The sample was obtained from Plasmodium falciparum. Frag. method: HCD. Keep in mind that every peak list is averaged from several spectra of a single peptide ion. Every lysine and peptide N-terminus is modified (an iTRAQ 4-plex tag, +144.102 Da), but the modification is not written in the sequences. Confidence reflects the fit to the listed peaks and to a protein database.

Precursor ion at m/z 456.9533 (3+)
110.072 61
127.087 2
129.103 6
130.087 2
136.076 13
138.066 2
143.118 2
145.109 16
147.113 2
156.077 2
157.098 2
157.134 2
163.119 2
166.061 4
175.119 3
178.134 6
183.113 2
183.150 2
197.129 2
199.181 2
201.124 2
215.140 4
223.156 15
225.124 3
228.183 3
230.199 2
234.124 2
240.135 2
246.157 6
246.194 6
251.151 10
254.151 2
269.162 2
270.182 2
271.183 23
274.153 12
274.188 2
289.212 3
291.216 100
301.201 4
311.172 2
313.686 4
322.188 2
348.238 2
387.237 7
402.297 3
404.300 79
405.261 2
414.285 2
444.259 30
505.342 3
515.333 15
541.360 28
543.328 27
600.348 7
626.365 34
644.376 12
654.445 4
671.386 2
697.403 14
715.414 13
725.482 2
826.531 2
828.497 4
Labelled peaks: 291.216 is y1 | 404.300 is y2 | 541.360 is y3 | 271.183 is y3^2 | 654.445 is y4 | 725.482 is y5 | 826.531 is y6 | 274.153 is b1 | 387.237 is b2 | 444.259 is b3 | 543.328 is b4 | 644.376 is b5 | 715.414 is b6 | 828.497 is b7 | 274.188 is y1-17 | 626.365 is b5-18 | 697.403 is b6-18 | 246.157 is a1 | 515.333 is a4 | 129.103 is int. GV-28 | 157.098 is int. GV | 183.113 is int. VT-18 | 201.124 is int. VT | 223.156 is int. IH-28 | 251.151 is int. IH | 270.182 is int. LGV | 322.188 is int. AIH | 110.072 is imm(H) | 145.109 is intact tag
Putative peptide: ELGVTAIHIK - firm, 99%
Modified residues: only the fixed ones; Molecular formula: C57[13C]6H109N15[15N]2O16; Calculated mass: 1367.8380 Da; Intensity explained: 84%